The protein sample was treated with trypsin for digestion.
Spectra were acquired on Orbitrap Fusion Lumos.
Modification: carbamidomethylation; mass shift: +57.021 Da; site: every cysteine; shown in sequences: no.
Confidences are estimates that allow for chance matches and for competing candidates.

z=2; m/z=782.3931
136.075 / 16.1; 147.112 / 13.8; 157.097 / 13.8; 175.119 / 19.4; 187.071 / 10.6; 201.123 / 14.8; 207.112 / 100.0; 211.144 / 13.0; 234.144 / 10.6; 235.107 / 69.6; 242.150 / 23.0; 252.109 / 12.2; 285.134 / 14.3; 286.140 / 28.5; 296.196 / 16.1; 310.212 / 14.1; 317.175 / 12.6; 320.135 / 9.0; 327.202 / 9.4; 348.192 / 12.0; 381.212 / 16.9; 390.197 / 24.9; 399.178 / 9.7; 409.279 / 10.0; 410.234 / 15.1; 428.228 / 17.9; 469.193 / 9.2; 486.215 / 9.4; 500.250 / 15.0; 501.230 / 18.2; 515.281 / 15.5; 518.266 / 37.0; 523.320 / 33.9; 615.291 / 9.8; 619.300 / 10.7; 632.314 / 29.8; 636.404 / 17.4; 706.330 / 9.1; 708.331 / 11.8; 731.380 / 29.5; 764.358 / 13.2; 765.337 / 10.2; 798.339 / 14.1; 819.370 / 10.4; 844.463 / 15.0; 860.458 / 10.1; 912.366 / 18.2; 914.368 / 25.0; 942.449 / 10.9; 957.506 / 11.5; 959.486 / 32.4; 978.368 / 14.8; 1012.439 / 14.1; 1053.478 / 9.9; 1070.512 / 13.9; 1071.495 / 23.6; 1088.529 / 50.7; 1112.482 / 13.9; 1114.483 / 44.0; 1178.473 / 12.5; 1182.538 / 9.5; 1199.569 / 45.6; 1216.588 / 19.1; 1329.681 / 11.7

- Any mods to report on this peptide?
  Modifications to report: none.

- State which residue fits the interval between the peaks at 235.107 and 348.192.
  That is a gap of 113.085, so it matches leucine or isoleucine (L/I) (residue mass 113.084).

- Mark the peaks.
  a(2)+ at 207.112, b(2)+ at 235.107, y(9)+ at 1088.529, y(10)-NH3+ at 1199.569, y(4)+ at 518.266, y(8)+ at 959.486, y(5)+ at 632.314, y(6)+ at 731.380, y(9)-NH3+ at 1071.495, internal LQ at 242.150, y(10)+ at 1216.588, y(3)+ at 381.212, y(7)+ at 844.463, internal HF at 285.134, y(9)-H2O+ at 1070.512, y(1)+ at 147.112, internal NH at 252.109, b(3)+ at 348.192, y(11)+ at 1329.681, y(2)+ at 234.144, y(5)-NH3+ at 615.291, internal NHF at 399.178, internal LQED at 486.215, internal IVN at 327.202

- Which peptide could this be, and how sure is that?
  SFLQEDIVNHFSK - 99%